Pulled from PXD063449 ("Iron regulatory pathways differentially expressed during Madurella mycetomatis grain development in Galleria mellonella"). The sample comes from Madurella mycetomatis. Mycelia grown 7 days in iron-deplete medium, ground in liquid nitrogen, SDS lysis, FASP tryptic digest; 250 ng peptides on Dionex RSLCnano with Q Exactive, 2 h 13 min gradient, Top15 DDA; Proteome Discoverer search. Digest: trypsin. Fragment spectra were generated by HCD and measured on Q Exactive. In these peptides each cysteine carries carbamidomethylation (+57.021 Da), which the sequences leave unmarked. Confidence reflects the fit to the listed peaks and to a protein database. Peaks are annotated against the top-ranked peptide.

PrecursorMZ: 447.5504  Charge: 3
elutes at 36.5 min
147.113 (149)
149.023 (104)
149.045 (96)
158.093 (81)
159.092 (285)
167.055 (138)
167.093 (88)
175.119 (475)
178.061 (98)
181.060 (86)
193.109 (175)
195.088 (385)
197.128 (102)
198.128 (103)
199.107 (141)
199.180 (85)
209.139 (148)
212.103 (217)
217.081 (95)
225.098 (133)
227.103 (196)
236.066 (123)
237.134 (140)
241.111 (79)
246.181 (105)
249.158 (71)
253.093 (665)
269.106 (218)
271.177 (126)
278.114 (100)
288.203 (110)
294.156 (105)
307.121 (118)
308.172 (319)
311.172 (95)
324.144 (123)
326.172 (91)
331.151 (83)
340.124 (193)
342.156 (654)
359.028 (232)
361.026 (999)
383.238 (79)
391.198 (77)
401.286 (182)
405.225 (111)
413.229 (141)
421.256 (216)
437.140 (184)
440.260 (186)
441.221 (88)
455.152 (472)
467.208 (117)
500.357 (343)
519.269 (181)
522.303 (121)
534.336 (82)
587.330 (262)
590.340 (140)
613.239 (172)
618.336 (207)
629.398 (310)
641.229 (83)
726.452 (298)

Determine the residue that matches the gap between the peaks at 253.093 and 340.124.
The gap comes to 87.031. The residue that fits is serine (S), residue mass 87.032.

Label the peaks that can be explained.
253.093,b2
342.156,internal-FGH
455.152,b4
159.092,immonium W
587.330,y5
340.124,b3
440.260,y4
437.140,b4-H2O
613.239,a5
147.113,y1
225.098,a2
294.156,internal-GHV
246.181,y2
441.221,internal-FGHV
641.229,b5
383.238,y3

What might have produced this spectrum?
DHSDWLFGHVK (99%)